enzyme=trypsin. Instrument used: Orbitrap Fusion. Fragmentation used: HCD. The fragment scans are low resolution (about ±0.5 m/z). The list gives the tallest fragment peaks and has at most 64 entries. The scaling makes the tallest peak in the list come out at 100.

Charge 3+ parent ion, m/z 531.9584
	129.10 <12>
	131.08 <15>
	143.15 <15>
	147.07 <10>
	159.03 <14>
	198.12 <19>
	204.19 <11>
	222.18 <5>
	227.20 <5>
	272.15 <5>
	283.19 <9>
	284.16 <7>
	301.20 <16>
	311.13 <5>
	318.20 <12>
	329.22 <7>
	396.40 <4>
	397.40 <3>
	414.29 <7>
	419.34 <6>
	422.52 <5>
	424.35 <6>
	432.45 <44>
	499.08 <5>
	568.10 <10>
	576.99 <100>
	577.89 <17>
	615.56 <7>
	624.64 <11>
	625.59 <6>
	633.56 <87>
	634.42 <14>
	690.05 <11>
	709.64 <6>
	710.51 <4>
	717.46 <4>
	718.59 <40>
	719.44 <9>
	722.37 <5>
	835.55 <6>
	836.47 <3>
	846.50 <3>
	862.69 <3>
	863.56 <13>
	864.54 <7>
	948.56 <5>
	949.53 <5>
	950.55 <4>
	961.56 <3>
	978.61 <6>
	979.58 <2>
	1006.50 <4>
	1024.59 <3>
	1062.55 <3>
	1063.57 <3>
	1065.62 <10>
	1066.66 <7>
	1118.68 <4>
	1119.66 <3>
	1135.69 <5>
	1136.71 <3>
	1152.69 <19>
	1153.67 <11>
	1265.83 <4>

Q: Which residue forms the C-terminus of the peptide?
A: Lysine (K).

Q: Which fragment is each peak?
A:
y1 +K: 147.07
y2 +G: 204.19
y3 +N: 318.20
y7: 863.56
y7++: 432.45
y8 +D: 978.61
y9 +S: 1065.62
y10 +S: 1152.69
y10++: 576.99
y11 +L: 1265.83
y11++: 633.56
y12++ +L: 690.05
y13++ +G: 718.59
b2 +GT: 159.03
b4 +GL: 329.22
y1-H2O: 129.10
y7-NH3: 846.50
y8-NH3: 961.56
b3-H2O: 198.12
b4-H2O: 311.13
a2: 131.08
y3-NH3 or a4: 301.20
y7 isotope: 864.54
y8 isotope: 979.58
y9 isotope: 1066.66
y10 isotope: 1153.67

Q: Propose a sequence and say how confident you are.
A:
  GTGLLSSDYRIINGK (99%)

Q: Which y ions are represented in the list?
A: y1, y2, y3, y7, y8, y9, y10, y11, y12 and y13.

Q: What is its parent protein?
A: Zinc finger CCCH-type antiviral protein 1 (ZC3HAV1, Q7Z2W4), residues 402 to 416.

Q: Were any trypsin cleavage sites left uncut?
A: 1, namely after R10.